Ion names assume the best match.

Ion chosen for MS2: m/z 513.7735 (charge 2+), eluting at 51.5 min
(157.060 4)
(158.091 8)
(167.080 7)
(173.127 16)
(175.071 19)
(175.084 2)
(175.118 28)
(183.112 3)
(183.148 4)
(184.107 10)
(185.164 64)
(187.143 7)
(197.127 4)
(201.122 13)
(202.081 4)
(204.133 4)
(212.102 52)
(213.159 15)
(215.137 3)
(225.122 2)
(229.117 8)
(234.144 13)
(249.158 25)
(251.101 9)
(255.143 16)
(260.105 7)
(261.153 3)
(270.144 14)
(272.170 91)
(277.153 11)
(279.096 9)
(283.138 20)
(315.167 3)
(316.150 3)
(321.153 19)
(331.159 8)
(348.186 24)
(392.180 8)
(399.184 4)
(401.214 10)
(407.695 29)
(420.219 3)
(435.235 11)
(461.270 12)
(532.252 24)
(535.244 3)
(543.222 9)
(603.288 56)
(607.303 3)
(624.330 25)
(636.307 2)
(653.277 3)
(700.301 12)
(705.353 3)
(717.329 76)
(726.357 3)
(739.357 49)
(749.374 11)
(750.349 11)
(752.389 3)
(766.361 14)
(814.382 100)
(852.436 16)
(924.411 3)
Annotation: {"y1 +R": 175.12, "y2 +P": 272.17, "y3 +E": 401.21, "y4 +M": 532.25, "y5 +A": 603.29, "y6 +N": 717.33, "y7 +P": 814.38, "y7++": 407.70, "b2 +LV": 213.16, "y1-NH3": 158.09, "y2-NH3": 255.14, "y6-NH3": 700.30, "y7-NH3++": 399.18, "a2": 185.16, "internal-PN-CO": 184.11, "internal-VP": 197.13, "internal-PN": 212.10, "internal-PNA": 283.14, "internal-PNAME": 543.22}
Peptide matches:
- LVPNAMEPR, probability 0.99
Elemental formula: C44H75N13O13S
Matched intensity: 59%
Bonds covered: 7 of 8
Neutral mass: 1025.532 Da
Residues the ladder does not order: L1-V2

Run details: Protein digestion was performed with trypsin. Acquired on Q Exactive.